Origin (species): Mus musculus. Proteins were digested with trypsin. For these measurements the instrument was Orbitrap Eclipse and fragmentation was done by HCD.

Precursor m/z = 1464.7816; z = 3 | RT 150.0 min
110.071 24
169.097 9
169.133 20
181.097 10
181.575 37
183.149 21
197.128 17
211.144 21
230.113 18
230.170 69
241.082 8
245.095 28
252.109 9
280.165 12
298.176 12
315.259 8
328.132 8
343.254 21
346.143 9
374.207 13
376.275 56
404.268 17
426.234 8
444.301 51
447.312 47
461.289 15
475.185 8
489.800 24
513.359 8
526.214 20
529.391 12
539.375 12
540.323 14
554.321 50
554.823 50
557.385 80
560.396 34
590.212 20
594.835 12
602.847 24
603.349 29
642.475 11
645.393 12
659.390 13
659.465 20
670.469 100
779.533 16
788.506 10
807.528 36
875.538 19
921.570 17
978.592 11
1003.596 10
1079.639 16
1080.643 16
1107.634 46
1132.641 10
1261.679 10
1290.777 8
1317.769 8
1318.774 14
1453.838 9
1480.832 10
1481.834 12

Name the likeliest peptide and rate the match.
1. [TMT6plex]-LTLLHNGEPLYIPVTQEPAPM[Oxidation]TEDLLEEQSEVLAK[TMT6plex], probability 99%

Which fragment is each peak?
670.469 (b4), 557.385 (b3), 230.170 (whole tag), 376.275 (y1), 444.301 (b2), 554.823 (b8^2+ M+1), 554.321 (b8^2+), 447.312 (y2), 1107.634 (b8), 807.528 (b5), 560.396 (y3), 603.349 (b9^2+ M+1), 245.095 (internal PM[Oxidation]), 110.071 (immonium H), 489.800 (b7^2+), 602.847 (b9^2+), 183.149 (internal PL-CO), 343.254 (b1), 211.144 (internal PL), 169.133 (internal PV-CO), 590.212 (internal PM[Oxidation]TED), 659.465 (y4), 875.538 (y6), 230.113 (internal TQ), 921.570 (b6), 197.128 (internal PV), 404.268 (b5^2+), 779.533 (a5), 1080.643 (a8 M+1), 1079.639 (a8), 461.289 (b6^2+), 374.207 (internal PLY), 659.390 (b10^2+), 539.375 (b3-H2O), 298.176 (internal PVT), 1481.834 (b11 M+1), 529.391 (a3), 280.165 (internal PVT-H2O), 978.592 (b7), 642.475 (a4), 1261.679 (y9), 1003.596 (y7), 788.506 (y5), 1480.832 (b11), 1132.641 (y8), 346.143 (internal PM[Oxidation]T), 252.109 (internal HN), 169.097 (internal PA), 315.259 (a1), 328.132 (internal PM[Oxidation]T-H2O), 1317.769 (b10), 475.185 (internal PM[Oxidation]TE), 426.234 (internal PVTQ)

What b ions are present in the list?
b1, b2, b3, b4, b5, b6, b7, b8, b9, b10 and b11.